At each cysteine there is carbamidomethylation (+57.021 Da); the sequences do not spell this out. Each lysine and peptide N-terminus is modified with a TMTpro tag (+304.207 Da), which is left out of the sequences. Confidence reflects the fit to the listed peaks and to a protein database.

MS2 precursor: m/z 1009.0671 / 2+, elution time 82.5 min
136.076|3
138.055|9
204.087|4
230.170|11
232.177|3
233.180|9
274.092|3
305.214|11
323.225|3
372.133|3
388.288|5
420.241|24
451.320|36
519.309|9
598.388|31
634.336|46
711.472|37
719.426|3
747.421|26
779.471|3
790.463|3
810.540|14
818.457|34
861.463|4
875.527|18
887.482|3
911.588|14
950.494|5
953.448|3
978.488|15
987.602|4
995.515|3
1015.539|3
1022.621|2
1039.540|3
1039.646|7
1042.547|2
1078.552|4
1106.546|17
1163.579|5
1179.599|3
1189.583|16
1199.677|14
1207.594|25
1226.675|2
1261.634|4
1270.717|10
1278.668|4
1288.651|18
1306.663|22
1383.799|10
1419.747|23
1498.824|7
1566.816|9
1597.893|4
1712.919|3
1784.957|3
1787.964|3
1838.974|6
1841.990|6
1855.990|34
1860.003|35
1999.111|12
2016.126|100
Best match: DVDLACQTVLFK
Certainty: confident, 99%
Also possible: none in contention
Modifications: only the fixed ones
Monoisotopic mass: 2016.1211 Da
Error: -0.7 ppm
Cleavages seen: 11 of 11
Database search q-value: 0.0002
Protein: Adhesion G protein-coupled receptor B2 (Adgrb2, D3ZN99)
Observed mass: 2016.120 Da
Interpreted peaks: tag ion 305.214, b1 420.241, y1 451.320, b2 519.309, y2 598.388, b3 634.336, y3 711.472, a4 719.426, b4 747.421, a5 790.463, y4 810.540, b5 818.457, y5 911.588, a6 950.494, b6 978.488, y6-NH3 1022.621, y6 1039.646, a7 1078.552, b7 1106.546, a8 1179.599, b8-H2O 1189.583, y7 1199.677, b8 1207.594, y8 1270.717, a9 1278.668, b9-H2O 1288.651, b9 1306.663, y9 1383.799, b10 1419.747, y10 1498.824, b11 1566.816, y11 1597.893

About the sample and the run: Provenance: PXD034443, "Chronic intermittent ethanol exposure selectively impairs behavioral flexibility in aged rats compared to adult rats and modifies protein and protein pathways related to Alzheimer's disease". The sample analysed here came from Rattus norvegicus. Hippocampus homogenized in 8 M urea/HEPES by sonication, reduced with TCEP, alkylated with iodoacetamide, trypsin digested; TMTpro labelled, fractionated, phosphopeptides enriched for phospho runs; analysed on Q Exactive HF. The sample: material: hippocampus; time: aged (70 weeks old at start); tmt mix: ethanol gavage and water gavage rats; fraction: 17. The peptides come from proteins digested with trypsin. For these measurements the instrument was Q Exactive HF.